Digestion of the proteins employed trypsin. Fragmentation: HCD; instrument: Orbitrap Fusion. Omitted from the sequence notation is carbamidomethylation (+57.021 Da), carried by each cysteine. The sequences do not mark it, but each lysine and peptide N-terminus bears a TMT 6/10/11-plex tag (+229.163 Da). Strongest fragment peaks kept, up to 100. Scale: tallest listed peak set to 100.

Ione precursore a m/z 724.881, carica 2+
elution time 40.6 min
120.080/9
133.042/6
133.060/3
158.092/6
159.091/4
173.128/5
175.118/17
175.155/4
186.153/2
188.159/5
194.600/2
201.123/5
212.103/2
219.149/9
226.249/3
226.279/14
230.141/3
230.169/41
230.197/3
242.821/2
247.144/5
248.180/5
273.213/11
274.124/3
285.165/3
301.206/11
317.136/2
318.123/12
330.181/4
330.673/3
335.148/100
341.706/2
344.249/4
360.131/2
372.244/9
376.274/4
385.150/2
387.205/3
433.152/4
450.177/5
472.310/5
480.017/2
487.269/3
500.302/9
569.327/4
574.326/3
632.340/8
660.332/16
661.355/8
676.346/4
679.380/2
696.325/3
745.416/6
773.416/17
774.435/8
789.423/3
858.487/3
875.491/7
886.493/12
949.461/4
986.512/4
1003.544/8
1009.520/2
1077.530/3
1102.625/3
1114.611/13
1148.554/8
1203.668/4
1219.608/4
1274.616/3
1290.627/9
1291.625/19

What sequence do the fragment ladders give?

For precursor m/z 724.881 and charge 2+: neutral mass 1447.747 Da.

y series, read from the C-terminus, starting from water plus a proton (19.018):
y1 175.118: +156.100 = R
y2 335.148: +160.030 = C(+57.02)
y3 450.177: +115.029 = D
y5 676.346: +226.169 = tentatively L/I + L/I
y6 789.423: +113.077 = L/I
y7 949.461: +160.038 = C(+57.02)
y9 1148.554: +199.093 = a mass that would fit A + Q
Beyond the last y ion, up to the whole peptide (MH+): 300.20 = A with the terminal +229.16

In the b series, reading runs from the N-terminus and begins at a proton (1.007):
b1 301.206: +300.199 = A with the terminal +229.16
b2 372.244: +71.038 = A
b3 500.302: +128.058 = Q
b4 660.332: +160.030 = C(+57.02)
b5 773.416: +113.084 = L/I
b6 886.493: +113.077 = L/I
b8 1114.611: +228.118 = a mass that would fit D + L/I, or E + V
From the last b ion to the whole peptide (MH+ - H2O): 316.13 = a mass that would fit C(+57.02) + R

Joining the ladders at b 886.493 and y 450.177: 113.09 = L/I

AAQCLLLDCR is the matched peptide, and its calculated mass is 1447.748 Da. The masses do not tell L from I, so that choice is not read from the ladders.

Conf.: 0.99
Fragment ions: Imm-C(cam) (133.042) | y1-NH3 (158.092) | y1 (175.118) | intact tag (230.169) | a1 (273.213) | int. CL (274.124) | b1 (301.206) | y2-H2O (317.136) | y2-NH3 (318.123) | y2 (335.148) | a2 (344.249) | int. AQC (360.131) | b2 (372.244) | int. CLL (387.205) | y3-NH3 (433.152) | y3 (450.177) | a3 (472.310) | b3 (500.302) | a4 (632.340) | b4 (660.332) | y5 (676.346) | a5 (745.416) | b5 (773.416) | y6 (789.423) | b6 (886.493) | y7 (949.461) | b8 (1114.611) | y9 (1148.554)